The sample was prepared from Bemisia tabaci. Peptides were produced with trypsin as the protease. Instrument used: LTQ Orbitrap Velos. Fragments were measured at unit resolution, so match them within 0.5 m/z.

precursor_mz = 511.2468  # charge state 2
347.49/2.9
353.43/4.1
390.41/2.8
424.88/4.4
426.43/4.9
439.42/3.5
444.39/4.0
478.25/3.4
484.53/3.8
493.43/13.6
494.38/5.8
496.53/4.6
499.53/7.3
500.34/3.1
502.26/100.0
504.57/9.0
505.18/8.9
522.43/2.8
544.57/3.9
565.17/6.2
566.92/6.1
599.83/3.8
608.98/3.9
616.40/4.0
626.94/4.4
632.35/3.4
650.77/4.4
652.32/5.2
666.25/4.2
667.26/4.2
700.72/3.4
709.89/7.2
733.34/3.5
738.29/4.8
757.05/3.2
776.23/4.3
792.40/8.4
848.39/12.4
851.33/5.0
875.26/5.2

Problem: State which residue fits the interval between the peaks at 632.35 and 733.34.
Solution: Spacing 100.99 -> threonine (T), residue mass 101.05.

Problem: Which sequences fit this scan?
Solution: [Acetyl]-MDTDTAVVK [99%]

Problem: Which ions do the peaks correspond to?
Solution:
502.26	precursor-H2O++
505.18	b4+
632.35	y6+
733.34	y7+
776.23	b7+
848.39	y8+
875.26	b8+